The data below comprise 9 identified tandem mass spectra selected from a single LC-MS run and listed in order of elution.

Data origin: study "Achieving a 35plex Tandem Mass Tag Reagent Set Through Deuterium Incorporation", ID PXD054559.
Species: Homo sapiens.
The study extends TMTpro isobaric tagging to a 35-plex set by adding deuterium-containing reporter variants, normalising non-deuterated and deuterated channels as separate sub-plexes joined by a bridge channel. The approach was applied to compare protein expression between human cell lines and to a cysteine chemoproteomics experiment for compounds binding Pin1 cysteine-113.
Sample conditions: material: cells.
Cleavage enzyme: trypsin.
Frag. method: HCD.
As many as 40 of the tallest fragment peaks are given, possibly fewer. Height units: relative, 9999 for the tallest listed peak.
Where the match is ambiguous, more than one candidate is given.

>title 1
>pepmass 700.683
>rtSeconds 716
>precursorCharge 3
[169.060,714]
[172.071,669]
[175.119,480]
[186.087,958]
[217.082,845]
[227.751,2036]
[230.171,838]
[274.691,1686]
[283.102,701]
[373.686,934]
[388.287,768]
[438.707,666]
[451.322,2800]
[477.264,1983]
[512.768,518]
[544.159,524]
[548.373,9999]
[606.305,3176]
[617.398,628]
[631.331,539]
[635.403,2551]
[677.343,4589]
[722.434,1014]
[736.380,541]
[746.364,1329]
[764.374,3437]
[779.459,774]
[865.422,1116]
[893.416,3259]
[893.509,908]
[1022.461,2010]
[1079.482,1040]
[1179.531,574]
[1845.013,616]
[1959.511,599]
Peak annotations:
| m/z | ion |
|---|---|
| 451.322 | y_1+ +K[TMTpro] |
| 548.373 | y_2+ +P |
| 274.691 | y_2++ |
| 635.403 | y_3+ +S |
| 722.434 | y_4+ +S |
| 779.459 | y_5+ +G |
| 893.509 | y_6+ +N |
| 477.264 | b_2+ +[TMTpro]-GD |
| 606.305 | b_3+ +E |
| 677.343 | b_4+ +A |
| 764.374 | b_5+ +S |
| 893.416 | b_6+ +E |
| 1022.461 | b_7+ +E |
| 1079.482 | b_8+ +G |
| 617.398 | y_3-H2O+ |
| 746.364 | b_5-H2O+ |
| 736.380 | a_5+ |
| 865.422 | a_6+ |
| 172.071 | internal-NG |
| 186.087 | internal-GQ |
| 217.082 | internal-SE |
Suggested sequence: [TMTpro]-GDEASEEGQNGSSPK[TMTpro] [confident, 99%]

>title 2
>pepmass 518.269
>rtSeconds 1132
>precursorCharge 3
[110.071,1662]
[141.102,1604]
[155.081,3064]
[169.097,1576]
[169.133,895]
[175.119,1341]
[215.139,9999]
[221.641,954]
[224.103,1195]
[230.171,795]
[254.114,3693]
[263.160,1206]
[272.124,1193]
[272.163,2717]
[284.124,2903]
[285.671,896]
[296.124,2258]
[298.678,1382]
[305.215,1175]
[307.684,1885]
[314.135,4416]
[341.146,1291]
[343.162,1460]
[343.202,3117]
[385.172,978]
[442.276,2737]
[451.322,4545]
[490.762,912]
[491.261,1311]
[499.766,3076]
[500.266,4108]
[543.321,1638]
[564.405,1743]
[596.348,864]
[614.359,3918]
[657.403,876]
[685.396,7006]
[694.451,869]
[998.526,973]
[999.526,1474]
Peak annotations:
| m/z | ion |
|---|---|
| 215.139 | y_2+ +PV |
| 272.163 | y_3+ +G |
| 442.276 | b_1+ +[TMTpro]-H |
| 221.641 | b_1++ |
| 543.321 | b_2+ +T |
| 614.359 | b_3+ +A |
| 307.684 | b_3++ |
| 685.396 | b_4+ +A |
| 343.202 | b_4++ |
| 998.526 | b_7+ +PTD |
| 499.766 | b_7++ |
| 263.160 | b_2-H2O++ |
| 596.348 | b_3-H2O+ |
| 298.678 | b_3-H2O++ |
| 490.762 | b_7-H2O++ |
| 657.403 | a_4+ |
| 141.102 | internal-AP-CO |
| 155.081 | internal-GP |
| 169.097 | internal-AP |
| 284.124 | internal-DPA |
| 296.124 | internal-PTD-H2O |
| 314.135 | internal-PTD |
| 341.146 | internal-PADG |
| 385.172 | internal-APTD |
| 110.071 | imm. H |
| 305.215 | whole tag |
Suggested sequence: [TMTpro]-HTAAPTDPADGPV [confident, 99%]

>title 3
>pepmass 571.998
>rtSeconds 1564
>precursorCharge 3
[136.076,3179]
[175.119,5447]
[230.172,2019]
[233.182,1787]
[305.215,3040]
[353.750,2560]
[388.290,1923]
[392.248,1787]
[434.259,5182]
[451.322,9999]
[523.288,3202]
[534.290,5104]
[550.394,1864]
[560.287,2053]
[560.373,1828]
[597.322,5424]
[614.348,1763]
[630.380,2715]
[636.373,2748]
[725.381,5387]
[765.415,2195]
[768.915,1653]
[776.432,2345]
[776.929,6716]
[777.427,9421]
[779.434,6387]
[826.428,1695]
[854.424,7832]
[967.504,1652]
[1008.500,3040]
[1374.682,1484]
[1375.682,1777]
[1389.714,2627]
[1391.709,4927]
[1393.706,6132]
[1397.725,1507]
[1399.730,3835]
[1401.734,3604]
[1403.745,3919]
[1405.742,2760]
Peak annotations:
| m/z | ion |
|---|---|
| 175.119 | y_1+ +R |
| 353.750 | y_3++ +VK[TMTpro] |
| 392.248 | b_1+ +[TMTpro]-S |
| 523.288 | b_2+ +M |
| 636.373 | b_3+ +I |
| 765.415 | b_4+ +E |
| 1008.500 | b_6+ +QD |
| 305.215 | whole tag |
Suggested sequence: [TMTpro]-SMIEQDVK[TMTpro]R [fairly confident, 90%]

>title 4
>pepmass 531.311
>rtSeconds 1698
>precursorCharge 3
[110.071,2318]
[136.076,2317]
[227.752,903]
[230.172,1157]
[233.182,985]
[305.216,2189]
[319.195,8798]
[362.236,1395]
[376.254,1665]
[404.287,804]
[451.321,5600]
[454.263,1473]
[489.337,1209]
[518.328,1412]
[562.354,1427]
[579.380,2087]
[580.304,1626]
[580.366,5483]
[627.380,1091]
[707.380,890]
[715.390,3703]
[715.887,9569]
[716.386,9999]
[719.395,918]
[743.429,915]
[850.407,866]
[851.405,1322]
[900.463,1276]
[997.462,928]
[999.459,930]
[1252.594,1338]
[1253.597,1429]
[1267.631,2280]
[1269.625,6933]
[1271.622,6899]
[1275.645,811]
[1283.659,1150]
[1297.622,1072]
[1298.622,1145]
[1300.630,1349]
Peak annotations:
| m/z | ion |
|---|---|
| 451.321 | y_1+ +K[TMTpro] |
| 579.380 | y_3+ +GA |
| 362.236 | b_1+ +[TMTpro]-G |
| 627.380 | b_4+ +PPA |
| 562.354 | y_3-NH3+ |
| 305.216 | whole tag |
Suggested sequence: [TMTpro]-GPPATDGLGAK[TMTpro] [fairly confident, 90%]

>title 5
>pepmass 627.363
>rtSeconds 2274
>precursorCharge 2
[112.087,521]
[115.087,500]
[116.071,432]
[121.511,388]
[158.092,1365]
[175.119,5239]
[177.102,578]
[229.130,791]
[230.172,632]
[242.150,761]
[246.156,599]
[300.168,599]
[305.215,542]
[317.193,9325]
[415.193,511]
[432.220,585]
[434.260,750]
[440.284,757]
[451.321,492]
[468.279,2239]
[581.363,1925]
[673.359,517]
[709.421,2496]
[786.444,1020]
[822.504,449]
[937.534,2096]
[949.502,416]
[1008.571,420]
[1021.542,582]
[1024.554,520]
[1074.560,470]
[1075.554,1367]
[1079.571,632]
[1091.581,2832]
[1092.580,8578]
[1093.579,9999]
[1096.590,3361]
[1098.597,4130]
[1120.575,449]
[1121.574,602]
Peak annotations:
| m/z | ion |
|---|---|
| 175.119 | y_1+ +R |
| 246.156 | y_2+ +A |
| 317.193 | y_3+ +A |
| 432.220 | y_4+ +D |
| 673.359 | y_6+ +QL |
| 786.444 | y_7+ +L |
| 468.279 | b_1+ +[TMTpro]-Y |
| 581.363 | b_2+ +L |
| 709.421 | b_3+ +Q |
| 822.504 | b_4+ +L |
| 937.534 | b_5+ +D |
| 1008.571 | b_6+ +A |
| 158.092 | y_1-NH3+ |
| 229.130 | y_2-NH3+ |
| 300.168 | y_3-NH3+ |
| 415.193 | y_4-NH3+ |
| 440.284 | a_1+ |
| 242.150 | internal-LQ |
| 112.087 | imm. R-NH3 |
| 305.215 | whole tag |
Suggested sequence: [TMTpro]-YLQLDAAR [confident, 99%]

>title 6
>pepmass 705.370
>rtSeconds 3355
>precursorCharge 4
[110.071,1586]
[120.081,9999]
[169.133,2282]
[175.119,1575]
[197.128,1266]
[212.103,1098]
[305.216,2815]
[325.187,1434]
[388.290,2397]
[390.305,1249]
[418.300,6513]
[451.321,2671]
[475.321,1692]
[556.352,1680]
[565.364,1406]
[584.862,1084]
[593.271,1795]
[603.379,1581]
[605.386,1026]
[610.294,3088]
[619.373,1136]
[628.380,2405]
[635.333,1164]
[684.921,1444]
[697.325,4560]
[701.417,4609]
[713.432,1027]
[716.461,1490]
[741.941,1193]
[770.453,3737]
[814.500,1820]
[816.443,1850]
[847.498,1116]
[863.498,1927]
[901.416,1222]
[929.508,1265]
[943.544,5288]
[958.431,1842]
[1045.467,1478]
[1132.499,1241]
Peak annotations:
| m/z | ion |
|---|---|
| 175.119 | y_1+ +R |
| 610.294 | y_6+ |
| 697.325 | y_7+ +S |
| 901.416 | y_9+ +GF |
| 958.431 | y_10+ +G |
| 1045.467 | y_11+ +S |
| 1132.499 | y_12+ +S |
| 418.300 | b_1+ +[TMTpro]-I |
| 556.352 | b_5++ |
| 584.862 | b_6++ +G |
| 628.380 | b_7++ +S |
| 684.921 | b_8++ +L |
| 713.432 | b_9++ +G |
| 741.941 | b_10++ +G |
| 770.453 | b_11++ +G |
| 593.271 | y_6-NH3+ |
| 619.373 | b_7-H2O++ |
| 390.305 | a_1+ |
| 120.081 | imm. F |
| 305.216 | whole tag |
Suggested sequence: [TMTpro]-ISSSK[TMTpro]GSLGGGFSSGGFSGGSFSR [confident, 99%]

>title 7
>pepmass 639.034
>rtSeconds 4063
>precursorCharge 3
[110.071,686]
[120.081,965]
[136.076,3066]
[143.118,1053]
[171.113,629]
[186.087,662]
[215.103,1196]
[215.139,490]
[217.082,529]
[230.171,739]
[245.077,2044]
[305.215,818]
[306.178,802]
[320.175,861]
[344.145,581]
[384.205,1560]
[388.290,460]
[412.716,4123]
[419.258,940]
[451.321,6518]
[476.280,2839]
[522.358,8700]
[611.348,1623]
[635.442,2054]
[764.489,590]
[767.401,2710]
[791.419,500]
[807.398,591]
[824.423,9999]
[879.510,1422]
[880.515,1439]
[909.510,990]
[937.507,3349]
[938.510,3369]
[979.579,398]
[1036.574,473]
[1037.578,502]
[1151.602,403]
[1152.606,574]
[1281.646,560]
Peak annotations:
| m/z | ion |
|---|---|
| 451.321 | y_1+ +K[TMTpro] |
| 522.358 | y_2+ +A |
| 635.442 | y_3+ +L |
| 764.489 | y_4+ +E |
| 879.510 | y_5+ +D |
| 419.258 | b_1+ +[TMTpro]-N |
| 476.280 | b_2+ +G |
| 767.401 | b_4+ +YQ |
| 824.423 | b_5+ +G |
| 937.507 | b_6+ +L |
| 1036.574 | b_7+ +V |
| 1151.602 | b_8+ +D |
| 807.398 | b_5-NH3+ |
| 611.348 | a_3+ |
| 909.510 | a_6+ |
| 143.118 | internal-GL-CO |
| 171.113 | internal-GL |
| 186.087 | internal-QG |
| 215.103 | internal-VD |
| 217.082 | internal-DE-CO |
| 245.077 | internal-DE |
| 344.145 | internal-VDE |
| 136.076 | imm. Y |
| 305.215 | whole tag |
| 880.515 | y_5+ 13C |
| 938.510 | b_6+ 13C |
| 1037.578 | b_7+ 13C |
| 1152.606 | b_8+ 13C |
Suggested sequence: [TMTpro]-NGYQGLVDELAK[TMTpro] [confident, 99%]

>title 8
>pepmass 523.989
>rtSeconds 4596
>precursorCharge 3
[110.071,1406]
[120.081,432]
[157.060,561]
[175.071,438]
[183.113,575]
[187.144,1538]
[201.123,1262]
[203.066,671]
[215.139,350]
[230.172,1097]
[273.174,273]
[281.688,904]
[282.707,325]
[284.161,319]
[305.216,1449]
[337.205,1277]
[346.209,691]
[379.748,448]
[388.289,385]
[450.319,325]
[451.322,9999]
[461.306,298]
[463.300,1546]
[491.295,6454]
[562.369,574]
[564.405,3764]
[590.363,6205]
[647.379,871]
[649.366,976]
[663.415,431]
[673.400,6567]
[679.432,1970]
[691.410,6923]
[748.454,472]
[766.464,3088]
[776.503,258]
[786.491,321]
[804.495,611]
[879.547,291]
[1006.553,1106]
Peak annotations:
| m/z | ion |
|---|---|
| 451.322 | y_1+ +K[TMTpro] |
| 564.405 | y_2+ +L |
| 282.707 | y_2++ |
| 679.432 | y_3+ +D |
| 766.464 | y_4+ +S |
| 879.547 | y_5+ +I |
| 491.295 | b_1+ +[TMTpro]-W |
| 590.363 | b_2+ +V |
| 691.410 | b_3+ +T |
| 804.495 | b_4+ +I |
| 1006.553 | b_6+ +SD |
| 748.454 | y_4-H2O+ |
| 673.400 | b_3-H2O+ |
| 786.491 | b_4-H2O+ |
| 463.300 | a_1+ |
| 562.369 | a_2+ |
| 663.415 | a_3+ |
| 776.503 | a_4+ |
| 175.071 | internal-SD-CO |
| 183.113 | internal-VT-H2O |
| 187.144 | internal-TI-CO |
| 201.123 | internal-VT |
| 203.066 | internal-SD |
| 215.139 | internal-TI |
| 305.216 | whole tag |
Suggested sequence: [TMTpro]-WVTISDLK[TMTpro] [confident, 99%]

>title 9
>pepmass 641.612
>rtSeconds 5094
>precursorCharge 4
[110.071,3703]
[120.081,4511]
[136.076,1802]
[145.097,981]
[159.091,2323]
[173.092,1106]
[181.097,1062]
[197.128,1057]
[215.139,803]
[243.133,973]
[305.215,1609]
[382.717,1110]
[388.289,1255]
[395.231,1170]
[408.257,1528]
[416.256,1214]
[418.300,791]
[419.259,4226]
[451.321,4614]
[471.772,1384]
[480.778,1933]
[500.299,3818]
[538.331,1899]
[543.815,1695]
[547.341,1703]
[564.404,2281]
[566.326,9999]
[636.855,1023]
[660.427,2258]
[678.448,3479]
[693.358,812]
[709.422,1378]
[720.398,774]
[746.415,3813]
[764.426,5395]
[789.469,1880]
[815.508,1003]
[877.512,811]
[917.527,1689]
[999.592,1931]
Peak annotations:
| m/z | ion |
|---|---|
| 451.321 | y_1+ +K[TMTpro] |
| 564.404 | y_2+ +L |
| 678.448 | y_3+ +N |
| 815.508 | y_4+ +H |
| 408.257 | y_4++ |
| 999.592 | y_6+ +PS |
| 500.299 | y_6++ |
| 543.815 | y_7++ +S |
| 636.855 | y_8++ +W |
| 419.259 | b_1+ +[TMTpro]-N |
| 566.326 | b_2+ +F |
| 764.426 | b_4+ +PT |
| 877.512 | b_5+ +I |
| 746.415 | b_4-H2O+ |
| 538.331 | a_2+ |
| 145.097 | internal-TA-CO |
| 173.092 | internal-TA |
| 197.128 | internal-TI-H2O |
| 215.139 | internal-TI |
| 243.133 | internal-LE |
| 110.071 | imm. H |
| 120.081 | imm. F |
| 159.091 | imm. W |
| 305.215 | whole tag |
Suggested sequence: [TMTpro]-NFPTITALEWSPSHNLK[TMTpro] [confident, 99%]